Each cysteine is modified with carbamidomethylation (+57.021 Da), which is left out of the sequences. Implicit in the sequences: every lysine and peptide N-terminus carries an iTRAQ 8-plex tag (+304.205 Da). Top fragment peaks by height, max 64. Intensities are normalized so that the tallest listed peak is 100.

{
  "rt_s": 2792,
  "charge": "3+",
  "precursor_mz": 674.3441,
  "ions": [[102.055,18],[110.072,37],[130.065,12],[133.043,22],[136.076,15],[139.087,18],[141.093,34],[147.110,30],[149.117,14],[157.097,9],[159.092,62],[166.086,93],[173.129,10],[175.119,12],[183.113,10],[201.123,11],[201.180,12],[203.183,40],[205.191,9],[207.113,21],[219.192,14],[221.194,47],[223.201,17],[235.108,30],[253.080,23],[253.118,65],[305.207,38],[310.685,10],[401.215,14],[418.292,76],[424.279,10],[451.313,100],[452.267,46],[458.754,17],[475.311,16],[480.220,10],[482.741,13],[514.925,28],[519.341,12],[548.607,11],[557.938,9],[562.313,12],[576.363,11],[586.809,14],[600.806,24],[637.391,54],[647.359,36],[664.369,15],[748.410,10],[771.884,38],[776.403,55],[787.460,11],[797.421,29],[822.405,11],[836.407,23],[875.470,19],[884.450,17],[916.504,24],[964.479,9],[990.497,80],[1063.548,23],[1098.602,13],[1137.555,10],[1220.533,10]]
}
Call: LGGDEVDFSCWK (99%)
Modified residues: only the fixed ones
Calculated monoisotopic mass: 2020.0185 Da
Explained intensity: 39%
Protein: beta-N-acetylhexosaminidase (C7M84_017251, A0A423SKW6)
Protein positions: 316-327
Cleavage: one end was not made by the enzyme
Residues whose order the peaks leave open: G3-D4
Peak assignments:
133.043,C(cam) immonium
159.092,W immonium
305.207,intact tag
310.685,y2-NH3++
418.292,b1
451.313,y1
475.311,b2
637.391,y2
647.359,b4
748.410,a5
776.403,b5
797.421,y3
875.470,b6
884.450,y4
990.497,b7
1137.555,b8

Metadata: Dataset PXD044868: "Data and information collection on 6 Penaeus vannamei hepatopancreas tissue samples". Sample origin: Penaeus vannamei. Sample conditions: material: hepatopancreas; treatment: white spot syndrome virus infection; time: 12 h post infection. The enzyme used for digestion was trypsin. Instrument | Q Exactive HF.